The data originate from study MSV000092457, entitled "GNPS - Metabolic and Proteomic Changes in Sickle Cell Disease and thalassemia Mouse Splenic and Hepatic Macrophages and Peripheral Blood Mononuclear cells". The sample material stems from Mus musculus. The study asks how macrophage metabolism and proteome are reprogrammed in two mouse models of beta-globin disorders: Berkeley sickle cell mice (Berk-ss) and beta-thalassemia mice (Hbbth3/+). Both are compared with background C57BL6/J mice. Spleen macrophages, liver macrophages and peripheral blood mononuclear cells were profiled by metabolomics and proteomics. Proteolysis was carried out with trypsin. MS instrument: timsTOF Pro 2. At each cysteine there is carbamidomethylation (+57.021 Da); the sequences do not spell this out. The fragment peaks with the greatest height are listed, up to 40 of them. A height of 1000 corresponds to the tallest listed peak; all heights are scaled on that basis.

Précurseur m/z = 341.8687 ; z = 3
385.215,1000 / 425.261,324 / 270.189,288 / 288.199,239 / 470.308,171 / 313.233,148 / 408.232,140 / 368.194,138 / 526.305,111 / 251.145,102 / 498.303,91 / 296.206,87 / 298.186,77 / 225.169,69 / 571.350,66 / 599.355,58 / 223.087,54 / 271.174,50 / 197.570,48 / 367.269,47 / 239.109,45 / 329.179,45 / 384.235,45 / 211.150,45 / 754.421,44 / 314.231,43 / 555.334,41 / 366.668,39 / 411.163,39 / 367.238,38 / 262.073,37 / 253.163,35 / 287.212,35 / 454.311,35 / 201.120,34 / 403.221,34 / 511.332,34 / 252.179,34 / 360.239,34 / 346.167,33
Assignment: RLDLTHLR (prob. 98%)
Modified residues: none
Chemical formula: C44H78N16O12
Theoretical neutral mass: 1022.5985 Da
Precursor mass error: -13.9 ppm
Share of listed intensity explained: 68%
Cleavages seen: 5 of 7
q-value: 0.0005
Protein's organism: Mus musculus
Observed mass: 1022.584 Da
Fragment assignments: {"252.18": "b2-H2O", "253.16": "b2-NH3", "270.19": "b2", "271.17": "y2-NH3", "288.20": "y2", "368.19": "b3-NH3", "385.22": "b3", "408.23": "y3-NH3", "425.26": "y3", "470.31": "a4", "498.30": "b4", "526.31": "y4", "571.35": "a5", "599.36": "b5", "754.42": "y6"}